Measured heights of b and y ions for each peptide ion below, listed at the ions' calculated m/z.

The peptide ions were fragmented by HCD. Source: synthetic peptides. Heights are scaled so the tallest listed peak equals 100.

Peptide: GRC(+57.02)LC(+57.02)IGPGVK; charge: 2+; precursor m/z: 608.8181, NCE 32
* 147.113[76%] (y1)
* 214.130[11%] (b2)
* 246.181[24%] (y2)
* 303.203[8%] (y3)
* 324.141[6%] (b5^2)
* 374.160[6%] (b3)
* 380.683[2%] (b6^2)
* 400.255[61%] (y4)
* 409.194[12%] (b7^2)
* 422.241[4%] (y8^2)
* 457.277[67%] (y5)
* 457.720[7%] (b8^2)
* 486.231[17%] (b9^2)
* 487.245[14%] (b4)
* 502.257[4%] (y9^2)
* 535.765[6%] (b10^2)
* 570.361[16%] (y6)
* 580.307[4%] (y10^2)
* 647.275[32%] (b5)
* 730.392[19%] (y7)
* 760.359[50%] (b6)
* 817.381[100%] (b7)
* 843.476[8%] (y8)
* 914.434[2%] (b8)
* 971.455[87%] (b9)
* 1003.506[14%] (y9)
* 1070.523[40%] (b10)

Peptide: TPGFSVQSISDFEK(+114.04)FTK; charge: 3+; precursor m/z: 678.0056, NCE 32
* 147.113[14%] (y1)
* 199.108[9%] (b2)
* 248.160[8%] (y2)
* 256.129[6%] (b3)
* 395.229[19%] (y3)
* 403.198[10%] (b4)
* 457.243[9%] (y6^2)
* 490.230[12%] (b5)
* 558.272[8%] (y8^2)
* 589.298[26%] (b6)
* 637.367[30%] (y4)
* 717.357[19%] (b7)
* 766.409[28%] (y5)
* 804.389[32%] (b8)
* 913.478[31%] (y6)
* 917.473[8%] (b9)
* 1028.505[31%] (y7)
* 1115.537[100%] (y8)
* 1119.532[8%] (b11)
* 1228.621[7%] (y9)
* 1315.653[13%] (y10)
* 1443.711[3%] (y11)

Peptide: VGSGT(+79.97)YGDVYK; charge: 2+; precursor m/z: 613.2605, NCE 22
* 147.113[24%] (y1)
* 157.097[39%] (b2)
* 244.129[19%] (b3)
* 301.151[13%] (b4)
* 310.176[37%] (y2)
* 409.245[25%] (y3)
* 482.165[5%] (b5)
* 524.271[6%] (y4)
* 535.216[100%] (y9^2)
* 563.726[80%] (y10^2)
* 581.293[70%] (y5)
* 645.228[5%] (b6)
* 744.356[61%] (y6)
* 817.276[20%] (b8)
* 916.345[13%] (b9)
* 925.370[7%] (y7)
* 982.392[31%] (y8)
* 1069.424[32%] (y9)
* 1079.408[4%] (b10)
* 1126.445[63%] (y10)

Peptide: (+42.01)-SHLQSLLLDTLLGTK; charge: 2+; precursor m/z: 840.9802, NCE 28
* 147.113[9%] (y1)
* 248.160[7%] (y2)
* 267.109[100%] (b2)
* 305.182[31%] (y3)
* 380.193[78%] (b3)
* 418.266[18%] (y4)
* 467.771[2%] (b8^2)
* 508.251[55%] (b4)
* 531.350[6%] (y5)
* 575.809[6%] (b10^2)
* 595.283[23%] (b5)
* 632.398[21%] (y6)
* 688.893[1%] (b12^2)
* 708.367[19%] (b6)
* 747.425[24%] (y7)
* 767.927[4%] (b14^2)
* 776.459[34%] (y14^2)
* 821.452[31%] (b7)
* 860.509[33%] (y8)
* 934.536[12%] (b8)
* 973.593[39%] (y9)
* 1049.563[11%] (b9)
* 1086.677[20%] (y10)
* 1150.610[6%] (b10)
* 1173.709[49%] (y11)
* 1263.694[3%] (b11)
* 1301.767[48%] (y12)
* 1376.778[5%] (b12)
* 1414.852[20%] (y13)
* 1433.800[3%] (b13)

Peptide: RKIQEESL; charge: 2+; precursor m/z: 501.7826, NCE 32
* 132.102[49%] (y1)
* 219.134[90%] (y2)
* 263.677[4%] (b4^2)
* 285.203[11%] (b2)
* 328.198[17%] (b5^2)
* 348.177[4%] (y3)
* 392.719[46%] (b6^2)
* 398.287[26%] (b3)
* 436.235[59%] (b7^2)
* 477.219[2%] (y4)
* 526.346[53%] (b4)
* 605.278[2%] (y5)
* 655.389[61%] (b5)
* 784.431[100%] (b6)
* 871.463[28%] (b7)